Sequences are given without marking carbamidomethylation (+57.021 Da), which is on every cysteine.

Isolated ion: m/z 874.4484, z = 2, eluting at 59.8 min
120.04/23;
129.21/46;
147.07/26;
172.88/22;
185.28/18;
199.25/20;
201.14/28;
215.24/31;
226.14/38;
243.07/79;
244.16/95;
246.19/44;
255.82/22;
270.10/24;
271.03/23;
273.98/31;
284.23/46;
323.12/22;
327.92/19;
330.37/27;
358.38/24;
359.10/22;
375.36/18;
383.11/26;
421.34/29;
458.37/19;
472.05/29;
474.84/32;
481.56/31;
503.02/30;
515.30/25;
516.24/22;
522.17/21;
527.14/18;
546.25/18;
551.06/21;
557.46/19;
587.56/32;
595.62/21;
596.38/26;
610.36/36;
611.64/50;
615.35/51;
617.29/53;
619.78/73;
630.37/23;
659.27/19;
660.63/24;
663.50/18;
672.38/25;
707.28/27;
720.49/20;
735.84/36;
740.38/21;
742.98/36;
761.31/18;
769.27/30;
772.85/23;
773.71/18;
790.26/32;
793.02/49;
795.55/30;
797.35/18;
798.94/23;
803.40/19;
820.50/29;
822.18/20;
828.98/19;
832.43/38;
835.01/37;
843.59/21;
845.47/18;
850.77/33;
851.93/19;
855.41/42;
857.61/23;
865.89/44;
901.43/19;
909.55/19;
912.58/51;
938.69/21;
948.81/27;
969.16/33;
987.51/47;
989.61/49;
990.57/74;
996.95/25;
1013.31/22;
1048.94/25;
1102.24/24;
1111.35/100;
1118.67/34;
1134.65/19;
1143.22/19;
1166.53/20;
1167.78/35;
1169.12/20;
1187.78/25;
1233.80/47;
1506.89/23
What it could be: {"LESADPGGLIADHLDPK": "98%"}
Calculated mass: 1746.8788 Da; Mass error: +2.0 ppm; Share of listed intensity explained: 17%; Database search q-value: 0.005; Source protein: 2-dehydropantoate 2-reductase (panE, A0A1S1P5D4); Residues: 123-139; Observed mass: 1746.882 Da; Order not shown by the fragments: L1-E2, A4-D5, P6-I10, A11-H13
Ion assignments: {"y1": 147.07, "y2": 244.16, "y3": 359.10, "y4": 472.05, "y7": 795.55, "y12++": 617.29, "b2": 243.07, "b3": 330.37, "y1-H2O": 129.21, "y2-H2O": 226.14, "y6-NH3": 707.28, "b4-H2O": 383.11, "a2": 215.24}

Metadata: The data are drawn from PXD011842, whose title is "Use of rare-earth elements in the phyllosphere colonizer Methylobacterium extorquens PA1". Material from Methylorubrum extorquens PA1 was analysed. Conditions of this sample: strain: PA1; material: bacterial cells. Digestion: trypsin. MS2 spectra: HCD, acquired on Orbitrap Fusion. MS2 resolution: low (0.5 m/z tolerance).